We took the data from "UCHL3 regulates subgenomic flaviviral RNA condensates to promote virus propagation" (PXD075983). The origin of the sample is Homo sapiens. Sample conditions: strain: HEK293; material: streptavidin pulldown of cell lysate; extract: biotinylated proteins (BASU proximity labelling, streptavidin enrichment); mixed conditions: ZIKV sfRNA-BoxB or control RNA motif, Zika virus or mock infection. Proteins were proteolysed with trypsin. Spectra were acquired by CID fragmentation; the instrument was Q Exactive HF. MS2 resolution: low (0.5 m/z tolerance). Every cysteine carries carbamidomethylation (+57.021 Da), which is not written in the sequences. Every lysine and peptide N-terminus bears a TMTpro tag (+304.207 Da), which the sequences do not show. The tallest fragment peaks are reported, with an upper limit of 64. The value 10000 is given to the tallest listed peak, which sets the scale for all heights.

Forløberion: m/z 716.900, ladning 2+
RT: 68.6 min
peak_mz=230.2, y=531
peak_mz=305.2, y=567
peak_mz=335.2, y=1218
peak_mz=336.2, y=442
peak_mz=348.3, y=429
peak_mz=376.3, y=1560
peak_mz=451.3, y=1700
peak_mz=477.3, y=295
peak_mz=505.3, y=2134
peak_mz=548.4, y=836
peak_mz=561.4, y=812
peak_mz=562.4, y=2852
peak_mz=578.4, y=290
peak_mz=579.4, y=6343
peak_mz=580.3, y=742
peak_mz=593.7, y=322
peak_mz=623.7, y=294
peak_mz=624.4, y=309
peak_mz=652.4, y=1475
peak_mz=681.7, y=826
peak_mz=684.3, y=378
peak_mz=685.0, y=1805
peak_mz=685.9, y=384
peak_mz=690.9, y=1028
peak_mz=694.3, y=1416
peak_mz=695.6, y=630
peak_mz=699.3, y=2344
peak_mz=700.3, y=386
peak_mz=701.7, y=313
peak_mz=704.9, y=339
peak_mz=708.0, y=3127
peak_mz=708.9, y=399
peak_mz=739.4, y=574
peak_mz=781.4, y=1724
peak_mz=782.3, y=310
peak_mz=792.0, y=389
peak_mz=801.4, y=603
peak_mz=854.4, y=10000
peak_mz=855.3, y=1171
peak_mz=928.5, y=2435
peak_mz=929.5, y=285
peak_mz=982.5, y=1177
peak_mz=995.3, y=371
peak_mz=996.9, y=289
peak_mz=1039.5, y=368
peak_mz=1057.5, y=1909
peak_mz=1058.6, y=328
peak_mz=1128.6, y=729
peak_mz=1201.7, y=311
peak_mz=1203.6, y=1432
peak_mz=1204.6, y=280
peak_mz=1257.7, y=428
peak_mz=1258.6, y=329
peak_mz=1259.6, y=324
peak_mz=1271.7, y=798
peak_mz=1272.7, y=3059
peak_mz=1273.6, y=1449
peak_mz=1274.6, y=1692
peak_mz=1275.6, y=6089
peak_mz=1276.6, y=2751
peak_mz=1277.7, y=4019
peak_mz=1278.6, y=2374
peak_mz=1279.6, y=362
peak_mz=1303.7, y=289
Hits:
  AEFSDQK (very strong)
Theoretical neutral mass: 1431.7855 Da
Share of listed intensity explained: 51%
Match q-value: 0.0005
Source protein: Centromere protein F (CENPF, P49454)
Protein positions: 707-713
Species: Homo sapiens
Observed mass: 1431.785 Da
Stretches of unproven order: none
Ion assignments:
| m/z | ion |
|---|---|
| 854.4 | b5+ |
| 579.4 | y2+ |
| 708.0 | precursor-H2O++ |
| 562.4 | y2-NH3+ |
| 928.5 | y5+ |
| 505.3 | b2+ |
| 1057.5 | y6+ |
| 781.4 | y4+ |
| 451.3 | y1+ |
| 376.3 | b1+ |
| 652.4 | b3+ |
| 694.3 | y3+ |
| 982.5 | b6+ |
| 855.3 | b5+ isotope |
| 561.4 | y2-H2O+ |
| 580.3 | y2+ isotope |
| 739.4 | b4+ |
| 348.3 | a1+ |
| 1039.5 | y6-H2O+ |
| 1058.6 | y6+ isotope |
| 782.3 | y4+ isotope |
| 624.4 | a3+ |
| 477.3 | a2+ |
| 929.5 | y5+ isotope |